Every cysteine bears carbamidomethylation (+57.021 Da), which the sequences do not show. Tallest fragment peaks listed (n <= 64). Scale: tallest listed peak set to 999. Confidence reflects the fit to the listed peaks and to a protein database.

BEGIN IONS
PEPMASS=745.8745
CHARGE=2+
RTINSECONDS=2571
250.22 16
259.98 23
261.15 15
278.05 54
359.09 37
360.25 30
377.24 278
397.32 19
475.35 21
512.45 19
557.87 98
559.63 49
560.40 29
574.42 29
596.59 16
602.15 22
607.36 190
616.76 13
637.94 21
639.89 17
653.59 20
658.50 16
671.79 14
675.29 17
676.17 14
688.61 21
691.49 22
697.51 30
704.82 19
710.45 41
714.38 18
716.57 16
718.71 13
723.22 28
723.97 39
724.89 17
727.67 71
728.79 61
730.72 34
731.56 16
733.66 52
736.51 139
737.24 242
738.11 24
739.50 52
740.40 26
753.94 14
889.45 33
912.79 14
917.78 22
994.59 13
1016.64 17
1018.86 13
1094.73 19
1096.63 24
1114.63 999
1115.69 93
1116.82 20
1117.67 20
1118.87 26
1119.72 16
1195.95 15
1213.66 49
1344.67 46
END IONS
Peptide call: NYVPTWAFDHIK (99%)
Calculated mass: 1489.7354 Da; Precursor error: -0.6 ppm; Share of listed intensity explained: 59%; Bond coverage: 4 of 11; Order not shown by the fragments: N1-Y2, P4-D9, H10-I11
Fragment annotation: 278.05 -> b2 | 359.09 -> b3-H2O | 377.24 -> b3 | 397.32 -> y3 | 557.87 -> y9++ | 607.36 -> y10++ | 737.24 -> p-H2O++ | 1096.63 -> y9-H2O | 1114.63 -> y9 | 1115.69 -> y9 isotope | 1344.67 -> b11

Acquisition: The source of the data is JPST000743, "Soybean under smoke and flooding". Sample details: organism: Glycine max. Protease: trypsin. MS instrument: LTQ Orbitrap. Low-resolution MS/MS; allow 0.5 m/z on fragment masses.